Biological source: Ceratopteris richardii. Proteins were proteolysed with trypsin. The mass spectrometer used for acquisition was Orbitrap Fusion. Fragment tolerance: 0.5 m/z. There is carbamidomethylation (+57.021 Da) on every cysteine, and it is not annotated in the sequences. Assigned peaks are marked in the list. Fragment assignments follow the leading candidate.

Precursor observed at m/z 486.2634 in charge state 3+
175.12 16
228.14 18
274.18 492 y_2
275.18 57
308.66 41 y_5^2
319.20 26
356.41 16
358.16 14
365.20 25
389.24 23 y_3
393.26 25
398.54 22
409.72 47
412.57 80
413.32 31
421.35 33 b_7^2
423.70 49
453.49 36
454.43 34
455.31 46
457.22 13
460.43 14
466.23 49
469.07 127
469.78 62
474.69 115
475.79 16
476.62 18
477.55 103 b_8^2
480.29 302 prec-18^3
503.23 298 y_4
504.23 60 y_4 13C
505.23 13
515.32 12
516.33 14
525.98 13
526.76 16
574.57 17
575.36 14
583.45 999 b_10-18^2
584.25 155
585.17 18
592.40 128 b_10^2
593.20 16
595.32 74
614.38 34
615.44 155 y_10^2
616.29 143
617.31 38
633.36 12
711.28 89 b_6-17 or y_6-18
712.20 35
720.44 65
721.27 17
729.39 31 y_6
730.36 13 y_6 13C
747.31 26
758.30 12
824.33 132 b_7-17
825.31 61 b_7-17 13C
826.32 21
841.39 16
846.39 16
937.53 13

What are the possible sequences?
QVDKEQLINDVR
Estimated probability: 99%
Lower-ranked matches: -